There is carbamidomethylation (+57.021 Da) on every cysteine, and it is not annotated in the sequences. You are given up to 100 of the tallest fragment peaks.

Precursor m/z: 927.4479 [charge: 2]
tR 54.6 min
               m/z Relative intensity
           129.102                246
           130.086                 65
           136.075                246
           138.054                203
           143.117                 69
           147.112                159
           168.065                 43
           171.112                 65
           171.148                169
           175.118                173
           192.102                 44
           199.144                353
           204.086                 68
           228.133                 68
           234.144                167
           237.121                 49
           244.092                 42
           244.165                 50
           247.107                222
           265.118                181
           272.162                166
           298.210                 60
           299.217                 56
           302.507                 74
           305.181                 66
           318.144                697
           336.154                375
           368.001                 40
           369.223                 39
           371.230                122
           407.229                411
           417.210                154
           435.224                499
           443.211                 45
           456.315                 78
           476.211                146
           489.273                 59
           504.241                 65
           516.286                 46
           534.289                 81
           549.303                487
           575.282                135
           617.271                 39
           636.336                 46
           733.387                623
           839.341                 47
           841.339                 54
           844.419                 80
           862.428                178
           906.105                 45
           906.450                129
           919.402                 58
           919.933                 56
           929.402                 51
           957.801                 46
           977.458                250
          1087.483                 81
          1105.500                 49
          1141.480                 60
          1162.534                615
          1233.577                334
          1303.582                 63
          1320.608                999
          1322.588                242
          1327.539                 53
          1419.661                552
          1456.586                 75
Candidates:
  YTAVVSAGQDEPSPFASK, 99%
Modifications: none; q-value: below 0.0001; Protein: Vitellogenin domain-containing protein (A0A7M7G7H4); Protein positions: 51-68; Protein's organism: Nasonia vitripennis
Fragment ions:
- y1, 147.112
- y2, 234.144
- y3, 305.181
- y5, 549.303
- y6, 636.336
- y7, 733.387
- y8, 862.428
- y9, 977.458
- y10, 1105.500
- y11, 1162.534
- y12, 1233.577
- y13, 1320.608
- y14, 1419.661
- b2, 265.118
- b3, 336.154
- b4, 435.224
- b5, 534.289
- y1-H2O, 129.102
- y1-NH3, 130.086
- y8-H2O, 844.419
- y13-NH3, 1303.582
- b2-H2O, 247.107
- b3-H2O, 318.144
- b4-H2O, 417.210
- b5-H2O, 516.286
- a2, 237.121
- a4, 407.229
- internal-AV-CO, 143.117
- internal-AV, 171.112
- internal-VV-CO, 171.148
- internal-VV, 199.144
- internal-QD, 244.092
- internal-TAV, 272.162
- internal-TAVV, 371.230
- Y immonium, 136.075

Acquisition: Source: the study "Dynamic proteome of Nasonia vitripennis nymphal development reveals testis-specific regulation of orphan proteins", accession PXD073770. The sample was taken from Nasonia vitripennis. Digestion was done with trypsin. The mass spectrometer was Q Exactive HF.